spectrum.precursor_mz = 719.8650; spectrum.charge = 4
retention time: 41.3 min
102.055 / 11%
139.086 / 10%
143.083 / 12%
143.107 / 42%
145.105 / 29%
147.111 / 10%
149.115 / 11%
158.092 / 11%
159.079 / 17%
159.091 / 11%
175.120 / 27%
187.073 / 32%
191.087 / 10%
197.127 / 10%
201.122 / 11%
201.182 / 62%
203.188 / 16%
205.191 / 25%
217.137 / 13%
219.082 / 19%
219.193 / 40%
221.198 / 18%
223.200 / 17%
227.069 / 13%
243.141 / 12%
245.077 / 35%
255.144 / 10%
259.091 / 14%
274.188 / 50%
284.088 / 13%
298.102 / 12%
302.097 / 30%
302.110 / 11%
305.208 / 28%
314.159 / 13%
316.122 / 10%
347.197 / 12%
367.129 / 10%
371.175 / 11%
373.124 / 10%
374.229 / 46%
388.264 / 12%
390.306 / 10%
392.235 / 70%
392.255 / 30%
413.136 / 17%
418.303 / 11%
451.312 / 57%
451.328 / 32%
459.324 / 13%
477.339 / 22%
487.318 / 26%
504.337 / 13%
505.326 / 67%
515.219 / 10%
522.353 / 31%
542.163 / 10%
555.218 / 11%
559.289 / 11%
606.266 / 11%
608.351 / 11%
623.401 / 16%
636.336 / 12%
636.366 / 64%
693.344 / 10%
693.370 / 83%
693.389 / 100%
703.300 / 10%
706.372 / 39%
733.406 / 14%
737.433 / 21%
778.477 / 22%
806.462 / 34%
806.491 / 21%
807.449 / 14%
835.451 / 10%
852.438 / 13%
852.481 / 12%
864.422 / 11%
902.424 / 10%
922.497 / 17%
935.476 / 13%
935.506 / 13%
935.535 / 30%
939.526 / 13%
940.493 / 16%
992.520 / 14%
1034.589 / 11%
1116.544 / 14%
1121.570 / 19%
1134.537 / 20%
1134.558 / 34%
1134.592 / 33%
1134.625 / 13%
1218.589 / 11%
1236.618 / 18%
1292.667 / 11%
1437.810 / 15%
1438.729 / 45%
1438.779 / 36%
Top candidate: [+304.2054]-SIMGLEGEDEGAISMLSDNTAK[+304.2054] [secure]
PTMs: an iTRAQ 8-plex tag on the N-terminus and an iTRAQ 8-plex tag on K22 | Theoretical neutral mass: 2875.4404 Da | Cleavages seen: 14 of 21 | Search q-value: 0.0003 | Protein match: Sec1 family domain containing 1 (SCFD1, A0ABI7YZY4) | Location: 359-380 | Organism: Felis catus | Stretches of unproven order: E10-S17
Labelled peaks:
mz,ion
451.312,y1
522.353,y2
623.401,y3
737.433,y4
852.481,y5
392.235,b1
505.326,b2
636.366,b3
693.389,b4
806.462,b5
935.506,b6
992.520,b7
1121.570,b8
1236.618,b9
835.451,y5-NH3
1034.589,y7-H2O
487.318,b2-H2O
1218.589,b9-H2O
477.339,a2
778.477,a5
284.088,internal GED-H2O
302.097,internal GED
102.055,imm. E
305.208,tag ion

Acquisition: Taxonomy: Felis catus. Conditions of this sample: time: 7 days post-infection. The protease used was trypsin. Instrument = TripleTOF 5600.